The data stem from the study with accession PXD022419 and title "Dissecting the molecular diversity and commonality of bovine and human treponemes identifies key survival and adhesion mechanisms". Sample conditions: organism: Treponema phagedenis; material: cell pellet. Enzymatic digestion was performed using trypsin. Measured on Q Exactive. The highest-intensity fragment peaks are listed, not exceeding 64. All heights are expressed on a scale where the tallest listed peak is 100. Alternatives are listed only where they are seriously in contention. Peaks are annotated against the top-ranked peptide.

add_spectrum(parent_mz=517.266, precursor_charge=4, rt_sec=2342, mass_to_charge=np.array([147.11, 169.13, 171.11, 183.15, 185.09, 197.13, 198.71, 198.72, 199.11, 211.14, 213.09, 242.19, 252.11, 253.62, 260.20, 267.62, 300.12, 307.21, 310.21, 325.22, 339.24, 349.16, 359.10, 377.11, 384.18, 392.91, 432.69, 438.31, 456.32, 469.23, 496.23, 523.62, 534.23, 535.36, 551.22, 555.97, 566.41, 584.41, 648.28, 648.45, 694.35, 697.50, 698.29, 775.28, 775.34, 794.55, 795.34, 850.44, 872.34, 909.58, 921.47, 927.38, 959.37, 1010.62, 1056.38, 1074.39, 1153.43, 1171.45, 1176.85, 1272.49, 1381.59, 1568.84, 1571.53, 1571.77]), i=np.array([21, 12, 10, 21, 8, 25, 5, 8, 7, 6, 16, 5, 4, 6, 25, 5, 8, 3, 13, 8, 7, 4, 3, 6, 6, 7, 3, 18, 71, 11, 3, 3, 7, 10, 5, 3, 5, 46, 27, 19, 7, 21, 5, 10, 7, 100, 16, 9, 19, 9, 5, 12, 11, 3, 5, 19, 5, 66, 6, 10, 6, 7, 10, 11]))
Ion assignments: {"147.11": "y1", "171.11": "a2", "199.11": "b2", "242.19": "y2-H2O", "260.20": "y2", "300.12": "PDS internal", "310.21": "PVI internal", "325.22": "KPV internal", "339.24": "PIK internal", "349.16": "PHN internal", "359.10": "C(+57.02)TD-H2O internal", "377.11": "C(+57.02)TD internal", "438.31": "y4-H2O", "456.32": "y4", "496.23": "PHNF internal", "523.62": "y13+++", "534.23": "PDSPH internal", "535.36": "PIKPV internal", "555.97": "y14+++", "584.41": "y5", "648.28": "PDSPHN internal", "648.45": "PIKPVI internal", "697.50": "y6", "794.55": "y7", "909.58": "y8", "1010.62": "y9", "1272.49": "b11", "1568.84": "y13"}
Possible identities:
#1 TPDSPHNFC(+57.02)TDPIKPVIK [very high]
Mods: carbamidomethylation on C9; Molecular formula: C92H144N24O28S; Calculated mass: 2065.0303 Da; Cleavages seen: 11 of 17; Measured neutral mass: 2065.035 Da